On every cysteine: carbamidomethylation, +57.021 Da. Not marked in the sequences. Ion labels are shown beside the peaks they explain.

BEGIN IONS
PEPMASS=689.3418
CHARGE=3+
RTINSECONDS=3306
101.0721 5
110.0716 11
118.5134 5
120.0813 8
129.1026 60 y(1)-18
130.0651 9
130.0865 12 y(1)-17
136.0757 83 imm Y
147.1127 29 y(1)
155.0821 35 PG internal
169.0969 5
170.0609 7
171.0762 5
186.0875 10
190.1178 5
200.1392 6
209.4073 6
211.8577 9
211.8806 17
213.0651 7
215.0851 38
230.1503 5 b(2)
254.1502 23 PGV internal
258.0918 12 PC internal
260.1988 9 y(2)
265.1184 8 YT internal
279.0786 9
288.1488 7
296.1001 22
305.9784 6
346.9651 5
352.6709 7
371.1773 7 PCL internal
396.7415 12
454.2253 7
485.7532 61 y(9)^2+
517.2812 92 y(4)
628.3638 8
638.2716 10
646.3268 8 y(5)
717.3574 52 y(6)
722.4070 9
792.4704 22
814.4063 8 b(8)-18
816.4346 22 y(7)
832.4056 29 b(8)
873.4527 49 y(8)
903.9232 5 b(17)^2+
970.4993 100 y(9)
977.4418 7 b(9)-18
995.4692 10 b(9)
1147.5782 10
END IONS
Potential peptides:
#1 TKDDLSTAYTPGVAEPCLK [confident]
Mods: only the fixed ones | Error: -0.1 ppm | Intensity explained: 72% | Protein: NAD-dependent malic enzyme (CD630_10050, Q18AK8) | Species: Clostridioides difficile | Measured neutral mass: 2065.004 Da | Order not shown by the fragments: T1-K2, D3-A8, P16-C17

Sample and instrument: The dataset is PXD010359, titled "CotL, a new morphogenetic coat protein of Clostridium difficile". The sample under study is from Clostridioides difficile 630. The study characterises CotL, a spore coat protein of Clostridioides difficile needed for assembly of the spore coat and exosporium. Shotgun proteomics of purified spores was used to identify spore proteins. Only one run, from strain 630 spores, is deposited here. The sample: strain: 630; material: spores; extract: total spore proteins, urea 8 M. The digesting enzyme was trypsin. MS instrument: Q Exactive HF | fragmentation: HCD.